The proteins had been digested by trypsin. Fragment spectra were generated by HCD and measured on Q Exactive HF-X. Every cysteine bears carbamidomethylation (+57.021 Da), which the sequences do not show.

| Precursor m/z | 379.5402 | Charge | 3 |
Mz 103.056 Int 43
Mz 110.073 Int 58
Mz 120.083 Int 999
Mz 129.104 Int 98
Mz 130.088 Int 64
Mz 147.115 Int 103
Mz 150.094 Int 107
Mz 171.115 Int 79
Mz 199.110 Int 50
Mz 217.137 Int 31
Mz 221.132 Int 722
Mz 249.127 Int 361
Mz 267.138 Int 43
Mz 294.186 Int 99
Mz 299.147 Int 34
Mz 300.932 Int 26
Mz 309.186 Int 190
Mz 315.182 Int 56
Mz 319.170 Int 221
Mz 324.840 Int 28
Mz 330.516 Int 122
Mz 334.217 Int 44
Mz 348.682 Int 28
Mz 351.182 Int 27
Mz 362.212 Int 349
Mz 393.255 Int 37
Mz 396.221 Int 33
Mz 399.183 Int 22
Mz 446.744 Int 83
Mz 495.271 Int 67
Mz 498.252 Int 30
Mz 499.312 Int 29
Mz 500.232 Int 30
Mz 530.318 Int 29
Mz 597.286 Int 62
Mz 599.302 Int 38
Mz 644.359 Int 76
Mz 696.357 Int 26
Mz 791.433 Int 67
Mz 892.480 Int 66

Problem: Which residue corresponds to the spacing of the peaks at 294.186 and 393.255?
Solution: Spacing 99.069 -> valine (V), residue mass 99.068.

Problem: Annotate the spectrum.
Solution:
imm. H	110.073
imm. F	120.083
y1-H2O	129.104
y1-NH3	130.088
y1	147.115
a2	217.137
y2	294.186
y8+++	330.516
internal-NHV	351.182
y3	393.255
y6++	396.221
internal-FNH	399.183
y7++	446.744
y8++	495.271
internal-FNHV	498.252
internal-TFNH	500.232
y4	530.318
internal-PTFNH	597.286
y5	644.359
internal-PTFNHV	696.357
y6	791.433
y7	892.480

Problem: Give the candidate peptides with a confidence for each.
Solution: FPTFNHVFK (prob. 0.99)